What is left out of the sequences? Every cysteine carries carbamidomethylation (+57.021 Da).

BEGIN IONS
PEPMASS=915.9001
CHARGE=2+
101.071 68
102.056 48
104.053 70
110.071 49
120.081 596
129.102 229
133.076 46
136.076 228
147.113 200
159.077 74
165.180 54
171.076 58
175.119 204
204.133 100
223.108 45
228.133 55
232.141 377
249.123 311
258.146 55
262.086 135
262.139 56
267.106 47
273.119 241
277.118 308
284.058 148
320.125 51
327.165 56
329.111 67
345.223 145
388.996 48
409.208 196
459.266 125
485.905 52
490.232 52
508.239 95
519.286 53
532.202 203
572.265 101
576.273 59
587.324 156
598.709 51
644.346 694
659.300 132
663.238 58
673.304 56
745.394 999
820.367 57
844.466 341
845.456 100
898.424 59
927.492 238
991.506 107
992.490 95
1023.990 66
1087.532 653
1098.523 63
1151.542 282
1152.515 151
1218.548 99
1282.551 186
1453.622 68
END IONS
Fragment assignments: 175.119 y1 +R | 232.141 y2 +G | 345.223 y3 +L | 459.266 y4 +N | 587.324 y6 +GA | 644.346 y7 +G | 745.394 y8 +T | 844.466 y9 +V | 991.506 y10 +M[Oxidation] | 1151.542 y11 +C | 576.273 y11++ | 1282.551 y12 +M | 1453.622 y14 +GN | 277.118 b2 +FE | 1087.532 y11-CH4SO | 532.202 b5-NH3 | 663.238 b6-NH3 | 249.123 a2 | 159.077 int. TG | 228.133 int. NL | 258.146 int. VTG | 273.119 int. TGN | 102.056 imm(E) | 104.053 imm(M) | 120.081 imm(F)
Top hit: FETGNMCM[Oxidation]VTGGANLGR
Estimated confidence: firm, 99%
Formula: C73H119N23O26S3; Precursor error: -0.1 ppm; Bond coverage: 13 of 16; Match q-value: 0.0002

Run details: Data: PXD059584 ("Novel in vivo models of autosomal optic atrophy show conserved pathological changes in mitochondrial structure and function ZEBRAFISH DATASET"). Species sampled: Danio rerio. The sample: material: larval heads. Peptides were produced with trypsin as the protease. Tandem mass spectra were obtained on Q Exactive. Fragment m/z values are singly charged equivalents where a charge could be assigned, and as recorded otherwise.